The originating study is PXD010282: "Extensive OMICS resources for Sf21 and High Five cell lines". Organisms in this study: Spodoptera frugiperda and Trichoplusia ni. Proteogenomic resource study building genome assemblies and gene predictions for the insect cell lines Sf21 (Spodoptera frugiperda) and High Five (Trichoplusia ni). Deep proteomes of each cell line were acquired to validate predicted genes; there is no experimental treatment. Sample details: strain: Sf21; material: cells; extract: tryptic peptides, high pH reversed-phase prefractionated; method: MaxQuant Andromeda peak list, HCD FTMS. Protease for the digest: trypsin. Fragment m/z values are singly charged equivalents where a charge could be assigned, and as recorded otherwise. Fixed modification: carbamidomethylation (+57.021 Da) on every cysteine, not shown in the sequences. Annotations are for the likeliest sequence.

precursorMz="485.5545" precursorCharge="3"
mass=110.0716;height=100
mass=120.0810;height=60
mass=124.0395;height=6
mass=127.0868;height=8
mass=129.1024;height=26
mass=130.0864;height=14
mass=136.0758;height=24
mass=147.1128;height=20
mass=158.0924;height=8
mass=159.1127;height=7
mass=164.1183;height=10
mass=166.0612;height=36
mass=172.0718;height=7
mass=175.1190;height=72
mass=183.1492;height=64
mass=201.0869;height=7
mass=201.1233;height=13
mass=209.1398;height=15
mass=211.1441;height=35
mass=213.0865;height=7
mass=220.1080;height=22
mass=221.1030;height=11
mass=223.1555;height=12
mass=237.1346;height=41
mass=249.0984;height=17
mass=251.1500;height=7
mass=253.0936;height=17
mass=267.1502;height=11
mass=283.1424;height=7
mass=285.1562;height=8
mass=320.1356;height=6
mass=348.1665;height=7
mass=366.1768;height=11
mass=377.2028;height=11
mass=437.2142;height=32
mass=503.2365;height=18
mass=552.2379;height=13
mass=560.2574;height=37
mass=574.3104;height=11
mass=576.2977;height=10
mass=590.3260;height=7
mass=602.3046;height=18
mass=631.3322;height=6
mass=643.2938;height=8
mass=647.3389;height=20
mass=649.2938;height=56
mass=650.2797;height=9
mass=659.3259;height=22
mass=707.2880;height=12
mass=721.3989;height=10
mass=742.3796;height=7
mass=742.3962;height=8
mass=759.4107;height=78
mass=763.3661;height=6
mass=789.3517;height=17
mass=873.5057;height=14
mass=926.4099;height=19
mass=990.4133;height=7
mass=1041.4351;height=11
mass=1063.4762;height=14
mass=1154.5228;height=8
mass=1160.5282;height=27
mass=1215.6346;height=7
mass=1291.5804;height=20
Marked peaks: 110.0716 = imm(H) | 120.0810 = imm(F) | 158.0924 = y1-NH3 | 175.1190 = y1 | 209.1398 = a2 | 237.1346 = b2 | 366.1768 = internal HID | 437.2142 = y3 | 503.2365 = internal HIDH | 552.2379 = y4 | 574.3104 = a5 | 602.3046 = b5 | 631.3322 = a6 | 649.2938 = y5 | 659.3259 = b6 | 789.3517 = y7-CH4SO | 926.4099 = y8-CH4SO | 990.4133 = y8 | 1041.4351 = y9-CH4SO | 1154.5228 = y10-CH4SO | 1291.5804 = y11-CH4SO
Leading candidate: VHIDHGM[+15.9949]PDFDR (almost certain, 99%)
Theoretical neutral mass: 1453.6408 Da | Matched intensity: 45% | Bond coverage: 8 of 11 | Observed mass: 1453.642 Da